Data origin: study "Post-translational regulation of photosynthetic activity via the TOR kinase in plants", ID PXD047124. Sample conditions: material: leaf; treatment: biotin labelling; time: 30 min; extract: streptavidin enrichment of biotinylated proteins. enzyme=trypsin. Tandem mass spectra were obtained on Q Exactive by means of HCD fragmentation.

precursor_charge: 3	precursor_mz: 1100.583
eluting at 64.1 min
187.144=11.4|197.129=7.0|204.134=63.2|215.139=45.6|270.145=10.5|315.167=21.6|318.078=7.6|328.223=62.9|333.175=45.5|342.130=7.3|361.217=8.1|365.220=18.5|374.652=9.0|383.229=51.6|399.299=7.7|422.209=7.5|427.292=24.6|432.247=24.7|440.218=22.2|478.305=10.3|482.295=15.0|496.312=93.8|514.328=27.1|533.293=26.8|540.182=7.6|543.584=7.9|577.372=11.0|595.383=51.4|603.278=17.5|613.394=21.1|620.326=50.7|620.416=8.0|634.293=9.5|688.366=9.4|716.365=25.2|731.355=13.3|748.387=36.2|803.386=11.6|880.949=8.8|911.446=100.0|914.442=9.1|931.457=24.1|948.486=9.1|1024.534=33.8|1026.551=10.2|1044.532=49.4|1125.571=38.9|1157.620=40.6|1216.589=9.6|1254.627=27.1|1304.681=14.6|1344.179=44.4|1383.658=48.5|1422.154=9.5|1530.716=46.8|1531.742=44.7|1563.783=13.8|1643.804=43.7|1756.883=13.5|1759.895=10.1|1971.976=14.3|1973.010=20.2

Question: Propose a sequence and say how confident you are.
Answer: {"TLLVSVPGLGDYISGAILFEETLYQSTVEGK": "very high"}

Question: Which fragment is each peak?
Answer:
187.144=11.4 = a2|197.129=7.0 = b2-18|204.134=63.2 = y2|215.139=45.6 = b2|270.145=10.5 = ?|315.167=21.6 = y3-18|318.078=7.6 = ?|328.223=62.9 = b3|333.175=45.5 = y3|342.130=7.3 = ?|361.217=8.1 = ?|365.220=18.5 = ?|374.652=9.0 = ?|383.229=51.6 = internal VSVP|399.299=7.7 = a4|422.209=7.5 = ?|427.292=24.6 = b4|432.247=24.7 = y4|440.218=22.2 = ?|478.305=10.3 = ?|482.295=15.0 = ?|496.312=93.8 = b5-18|514.328=27.1 = b5|533.293=26.8 = y5|540.182=7.6 = ?|543.584=7.9 = ?|577.372=11.0 = ?|595.383=51.4 = b6-18|603.278=17.5 = internal PGLGDY|613.394=21.1 = b6|620.326=50.7 = y6|620.416=8.0 = ?|634.293=9.5 = ?|688.366=9.4 = ?|716.365=25.2 = ?|731.355=13.3 = y7-17|748.387=36.2 = y7|803.386=11.6 = ?|880.949=8.8 = ?|911.446=100.0 = y8|914.442=9.1 = ?|931.457=24.1 = ?|948.486=9.1 = ?|1024.534=33.8 = y9|1026.551=10.2 = ?|1044.532=49.4 = ?|1125.571=38.9 = y10|1157.620=40.6 = ?|1216.589=9.6 = ?|1254.627=27.1 = y11|1304.681=14.6 = ?|1344.179=44.4 = y25(2+)|1383.658=48.5 = y12|1422.154=9.5 = ?|1530.716=46.8 = y13|1531.742=44.7 = ?|1563.783=13.8 = ?|1643.804=43.7 = y14|1756.883=13.5 = y15|1759.895=10.1 = ?|1971.976=14.3 = y18|1973.010=20.2 = ?

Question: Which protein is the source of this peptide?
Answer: Fructose-bisphosphate aldolase (LOC104213252, A0A1U7VGP0, Nicotiana sylvestris), residues 98 to 128 (other genes whose proteins hold it: 3).